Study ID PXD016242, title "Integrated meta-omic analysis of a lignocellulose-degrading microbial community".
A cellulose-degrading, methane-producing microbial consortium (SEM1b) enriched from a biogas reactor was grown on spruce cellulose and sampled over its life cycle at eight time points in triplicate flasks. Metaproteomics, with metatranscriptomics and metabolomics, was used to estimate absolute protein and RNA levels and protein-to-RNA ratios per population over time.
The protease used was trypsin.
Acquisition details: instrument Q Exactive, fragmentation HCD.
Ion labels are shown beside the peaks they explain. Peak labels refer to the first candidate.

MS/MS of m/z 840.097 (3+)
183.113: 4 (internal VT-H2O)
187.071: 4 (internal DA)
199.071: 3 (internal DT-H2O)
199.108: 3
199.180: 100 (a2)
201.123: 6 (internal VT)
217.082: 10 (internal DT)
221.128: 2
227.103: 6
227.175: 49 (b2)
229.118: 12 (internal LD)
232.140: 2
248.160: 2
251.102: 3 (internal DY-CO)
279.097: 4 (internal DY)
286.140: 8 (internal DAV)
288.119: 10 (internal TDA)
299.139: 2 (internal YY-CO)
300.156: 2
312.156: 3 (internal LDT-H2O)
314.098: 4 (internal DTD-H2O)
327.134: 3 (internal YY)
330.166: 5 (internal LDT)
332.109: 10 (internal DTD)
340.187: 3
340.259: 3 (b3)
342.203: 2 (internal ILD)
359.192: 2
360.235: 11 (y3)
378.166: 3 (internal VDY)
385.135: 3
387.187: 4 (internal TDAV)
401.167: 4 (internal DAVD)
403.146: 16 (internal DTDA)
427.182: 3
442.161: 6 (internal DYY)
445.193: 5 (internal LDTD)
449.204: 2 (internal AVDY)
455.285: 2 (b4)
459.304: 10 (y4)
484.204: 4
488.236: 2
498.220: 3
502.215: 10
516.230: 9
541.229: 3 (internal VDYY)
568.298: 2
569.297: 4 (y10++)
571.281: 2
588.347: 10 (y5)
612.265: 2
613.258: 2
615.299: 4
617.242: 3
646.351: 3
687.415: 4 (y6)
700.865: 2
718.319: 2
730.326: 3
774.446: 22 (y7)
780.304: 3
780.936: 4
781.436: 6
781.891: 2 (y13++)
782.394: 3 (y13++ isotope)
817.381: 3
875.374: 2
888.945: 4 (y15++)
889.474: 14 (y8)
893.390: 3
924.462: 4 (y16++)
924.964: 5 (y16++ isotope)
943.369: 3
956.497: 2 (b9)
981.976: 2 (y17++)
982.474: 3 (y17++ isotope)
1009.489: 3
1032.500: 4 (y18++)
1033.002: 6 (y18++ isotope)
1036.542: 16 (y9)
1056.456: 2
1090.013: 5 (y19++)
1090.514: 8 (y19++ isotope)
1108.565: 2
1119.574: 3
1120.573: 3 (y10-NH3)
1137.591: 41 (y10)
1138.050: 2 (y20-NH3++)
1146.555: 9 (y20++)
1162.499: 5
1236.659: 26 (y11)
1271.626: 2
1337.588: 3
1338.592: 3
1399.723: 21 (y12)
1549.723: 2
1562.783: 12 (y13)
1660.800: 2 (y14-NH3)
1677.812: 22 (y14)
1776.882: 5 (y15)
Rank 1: LILDTDAVDYYVTFDSVEVGRK
Probability correct: 0.99
Molecular formula: C114H176N26O38; Explained intensity: 81%; Cleavages seen: 18 of 21; Neutral mass: 2517.269 Da